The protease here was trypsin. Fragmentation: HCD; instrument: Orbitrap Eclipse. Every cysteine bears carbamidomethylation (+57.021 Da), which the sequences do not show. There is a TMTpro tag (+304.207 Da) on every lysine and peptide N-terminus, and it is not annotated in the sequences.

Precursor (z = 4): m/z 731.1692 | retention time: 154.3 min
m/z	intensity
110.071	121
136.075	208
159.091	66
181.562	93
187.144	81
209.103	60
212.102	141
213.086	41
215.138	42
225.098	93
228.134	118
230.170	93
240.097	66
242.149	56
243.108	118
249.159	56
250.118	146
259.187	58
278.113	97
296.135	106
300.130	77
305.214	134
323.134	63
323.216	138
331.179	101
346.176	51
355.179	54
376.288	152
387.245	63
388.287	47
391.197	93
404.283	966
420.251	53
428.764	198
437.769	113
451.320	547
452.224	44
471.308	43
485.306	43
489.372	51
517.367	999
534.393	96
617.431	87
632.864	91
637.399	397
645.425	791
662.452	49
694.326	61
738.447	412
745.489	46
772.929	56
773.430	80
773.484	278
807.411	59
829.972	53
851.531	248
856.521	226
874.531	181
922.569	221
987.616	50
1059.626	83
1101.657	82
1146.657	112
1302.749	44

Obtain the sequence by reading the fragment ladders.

The 4+ precursor at m/z 731.1692 corresponds to a neutral mass of 2920.648 Da.

Beginning at water plus a proton (19.018), read the y ions from the C-terminus:
y1 451.320: +432.302 = K(+304.21)
y2 637.399: +186.079 = W
y3 738.447: +101.048 = T
y4 851.531: +113.084 = L/I
y5 922.569: +71.038 = A
y6 1059.626: +137.057 = H
y7 1146.657: +87.031 = S
y? 1302.749: +156.092 = tentatively R, or G + V, order unknown
Between the last y ion and the whole peptide (MH+): 1618.91 = a gap that this step does not resolve

b-ion ladder, read starting at the N-terminus, from a single proton (1.007):
b1 404.283: +403.276 = V with the terminal +304.21
b2 517.367: +113.084 = L/I
b3 645.425: +128.058 = Q
b4 773.484: +128.059 = Q
b5 874.531: +101.047 = T
b6 987.616: +113.085 = L/I
b7 1101.657: +114.041 = N

The complement of y 1302.749 lies 518.26 from b 1101.657: a gap that this step does not resolve

Combined: VLQQTLN[518.26 Da][156.092 Da]SHALTWK. These steps give only the mass of each gap. L is written for L/I.

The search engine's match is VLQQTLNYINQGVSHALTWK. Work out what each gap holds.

The gap of 518.26 is YINQ, calculated 518.249.
The gap of 156.092 is GV, calculated 156.090.
Peptide mass: 2920.642 Da (calculated).

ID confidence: almost certain
Peak assignments: H immonium 110.071, Y immonium 136.075, W immonium 159.091, int(TL-CO) 187.144, int(HA) 209.103, int(TL) 215.138, int(SH) 225.098, int(LN) 228.134, int(LQ) 242.149, int(NQ) 243.108, int(NY-CO) 250.118, int(NY) 278.113, int(SHA) 296.135, int(NQG) 300.130, whole tag 305.214, a1 376.288, int(LNY) 391.197, b1 404.283, y1 451.320, a2 489.372, b2 517.367, a3 617.431, y2 637.399, b3 645.425, y3 738.447, a4 745.489, y11 2+ 772.929, y11 2+ 13C 773.430, b4 773.484, y4 851.531, b5-H2O 856.521, b5 874.531, y5 922.569, b6 987.616, y6 1059.626, b7 1101.657, y7 1146.657, y9 1302.749